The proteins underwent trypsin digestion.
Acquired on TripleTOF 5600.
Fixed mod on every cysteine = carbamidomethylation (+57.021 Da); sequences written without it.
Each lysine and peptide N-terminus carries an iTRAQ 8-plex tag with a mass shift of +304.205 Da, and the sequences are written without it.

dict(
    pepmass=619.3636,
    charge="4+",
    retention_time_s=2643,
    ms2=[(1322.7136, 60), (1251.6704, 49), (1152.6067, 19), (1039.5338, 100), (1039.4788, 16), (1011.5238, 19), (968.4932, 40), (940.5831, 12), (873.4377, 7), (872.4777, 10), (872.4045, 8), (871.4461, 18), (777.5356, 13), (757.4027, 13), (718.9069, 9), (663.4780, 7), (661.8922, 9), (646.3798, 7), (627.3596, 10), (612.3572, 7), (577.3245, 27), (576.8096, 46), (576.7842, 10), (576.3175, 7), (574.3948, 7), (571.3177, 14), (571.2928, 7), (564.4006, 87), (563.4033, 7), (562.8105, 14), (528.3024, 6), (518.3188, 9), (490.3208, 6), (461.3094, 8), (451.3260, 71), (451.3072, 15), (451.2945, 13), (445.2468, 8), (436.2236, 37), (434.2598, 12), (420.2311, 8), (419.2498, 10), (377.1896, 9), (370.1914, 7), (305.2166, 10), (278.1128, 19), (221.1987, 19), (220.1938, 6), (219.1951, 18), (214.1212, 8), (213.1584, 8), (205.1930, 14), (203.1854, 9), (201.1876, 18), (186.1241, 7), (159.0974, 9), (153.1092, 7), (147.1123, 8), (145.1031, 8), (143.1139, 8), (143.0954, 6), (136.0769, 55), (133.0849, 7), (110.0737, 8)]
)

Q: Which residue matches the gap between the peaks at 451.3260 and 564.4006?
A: They sit 113.0746 apart, and that matches leucine or isoleucine (L/I) (residue mass 113.0841).

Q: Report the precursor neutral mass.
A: That works out to 2473.425 Da: (m/z − 1.00728) × 4.

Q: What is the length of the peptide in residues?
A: 16 residues in total.

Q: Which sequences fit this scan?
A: EHWNPAIVALVYNVLK (confidence 0.99)

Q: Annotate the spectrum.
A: 451.3260 = y1; 564.4006 = y2; 663.4780 = y3; 940.5831 = y5; 434.2598 = b1; 571.3177 = b2; 757.4027 = b3; 871.4461 = b4; 436.2236 = b4²⁺; 968.4932 = b5; 1039.5338 = b6; 1152.6067 = b7; 576.8096 = b7²⁺; 1251.6704 = b8; 1322.7136 = b9; 370.1914 = b3-H2O²⁺; 186.1241 = int NV-CO; 214.1212 = int NV; 278.1128 = int YN; 110.0737 = imm. H; 136.0769 = imm. Y; 305.2166 = whole tag

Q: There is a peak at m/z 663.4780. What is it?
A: mz=663.4780; ion=y3; description=the last 3 residues (VLK), charge 1+